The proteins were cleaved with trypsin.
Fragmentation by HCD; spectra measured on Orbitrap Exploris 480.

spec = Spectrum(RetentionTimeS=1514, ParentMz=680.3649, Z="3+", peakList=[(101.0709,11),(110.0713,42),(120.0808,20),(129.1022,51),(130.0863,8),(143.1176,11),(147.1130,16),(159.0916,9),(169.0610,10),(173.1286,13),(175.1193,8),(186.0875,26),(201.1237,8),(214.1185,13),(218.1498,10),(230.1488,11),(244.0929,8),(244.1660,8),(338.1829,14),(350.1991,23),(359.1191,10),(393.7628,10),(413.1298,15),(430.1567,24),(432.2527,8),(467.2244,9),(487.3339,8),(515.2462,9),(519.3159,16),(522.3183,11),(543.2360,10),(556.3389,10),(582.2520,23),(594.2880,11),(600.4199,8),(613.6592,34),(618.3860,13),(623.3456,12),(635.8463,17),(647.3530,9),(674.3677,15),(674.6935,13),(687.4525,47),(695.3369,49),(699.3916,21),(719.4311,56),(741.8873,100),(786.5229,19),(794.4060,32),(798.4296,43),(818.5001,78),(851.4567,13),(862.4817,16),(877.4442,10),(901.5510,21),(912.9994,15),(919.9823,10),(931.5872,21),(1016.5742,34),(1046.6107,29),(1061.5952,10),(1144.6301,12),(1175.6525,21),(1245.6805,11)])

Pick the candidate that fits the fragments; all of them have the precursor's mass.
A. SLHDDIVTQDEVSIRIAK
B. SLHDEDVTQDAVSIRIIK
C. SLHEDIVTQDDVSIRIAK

The answer is SLHEDIVTQDDVSIRIAK, option C.

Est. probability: 0.99
Labelled peaks: {"imm. Q": 101.0709, "imm. H": 110.0713, "y1-18": 129.1022, "y1-17": 130.0863, "y1": 147.1130, "a2": 173.1286, "b2": 201.1237, "y2": 218.1498, "b3": 338.1829, "int. QDD": 359.1191, "y7^2": 393.7628, "b4": 467.2244, "y4": 487.3339, "b5": 582.2520, "y5": 600.4199, "y16^3": 613.6592, "y11^2": 623.3456, "precursor-18^3": 674.3677, "precursor-17^3": 674.6935, "y6": 687.4525, "b6": 695.3369, "y7": 786.5229, "b7": 794.4060, "y15^2": 851.4567, "b8-18": 877.4442, "y8": 901.5510, "y16^2": 919.9823, "y9": 1016.5742, "y10": 1144.6301, "y11": 1245.6805}